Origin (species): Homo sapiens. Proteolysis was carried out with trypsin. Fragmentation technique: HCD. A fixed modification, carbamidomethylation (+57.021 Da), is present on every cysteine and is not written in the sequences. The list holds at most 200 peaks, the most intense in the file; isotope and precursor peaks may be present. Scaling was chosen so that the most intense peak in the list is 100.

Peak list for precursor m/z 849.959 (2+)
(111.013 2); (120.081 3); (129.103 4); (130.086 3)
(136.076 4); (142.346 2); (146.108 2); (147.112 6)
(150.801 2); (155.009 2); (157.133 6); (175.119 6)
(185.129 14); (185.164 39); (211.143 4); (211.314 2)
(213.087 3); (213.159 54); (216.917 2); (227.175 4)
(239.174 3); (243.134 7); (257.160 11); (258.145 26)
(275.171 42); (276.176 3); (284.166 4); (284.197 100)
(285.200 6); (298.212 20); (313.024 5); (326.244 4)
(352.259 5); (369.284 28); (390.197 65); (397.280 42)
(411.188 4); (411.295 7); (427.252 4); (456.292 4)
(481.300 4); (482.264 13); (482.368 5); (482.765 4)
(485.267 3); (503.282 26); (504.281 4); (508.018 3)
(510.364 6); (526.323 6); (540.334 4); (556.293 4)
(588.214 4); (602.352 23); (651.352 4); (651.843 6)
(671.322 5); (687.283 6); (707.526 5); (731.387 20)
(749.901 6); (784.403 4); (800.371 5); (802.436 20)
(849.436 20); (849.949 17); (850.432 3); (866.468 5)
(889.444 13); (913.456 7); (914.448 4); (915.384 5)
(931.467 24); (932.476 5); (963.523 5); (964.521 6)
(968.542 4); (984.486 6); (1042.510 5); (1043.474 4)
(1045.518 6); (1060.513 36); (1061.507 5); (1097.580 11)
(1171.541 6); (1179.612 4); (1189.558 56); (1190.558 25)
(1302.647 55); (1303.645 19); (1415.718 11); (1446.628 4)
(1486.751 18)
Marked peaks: y1 (147.112), y2 (275.171), y3 (390.197), y4 (503.282), y5 (602.352), y6 (731.387), y7 (802.436), y8 (931.467), y9 (1060.513), y10 (1189.558), y11 (1302.647), y12 (1415.718), y13 (1486.751), b2 (213.159), b3 (284.197), b4 (397.280), b5 (510.364), b9 (968.542), b10 (1097.580), y1-H2O (129.103), y1-NH3 (130.086), y2-H2O (257.160), y2-NH3 (258.145), y8-H2O (913.456), y8-NH3 (914.448), y9-H2O (1042.510), y9-NH3 (1043.474), y10-H2O (1171.541), y14-H2O²⁺ (784.403), a2 (185.164), a4 (369.284), a5 (482.368), internal AL-CO (157.133), internal AL (185.129), internal LL (227.175), internal LE (243.134), internal ALL (298.212), internal ALLE (427.252), y2+i (276.176), b3+i (285.200), y4+i (504.281), y8+i (932.476), y9+i (1061.507), y10+i (1190.558), y11+i (1303.645)
Proposed peptide: LVALLEEEAEVIN(+0.98)QK (99%)
Formula: C75H127N17O27; Bond coverage: 13 of 14; Protein: Bcl-2-like protein 12 (BCL2L12, Q9HB09); Location: 129-143; Precursor neutral mass: 1697.903 Da; Order taken from the database: L1-V2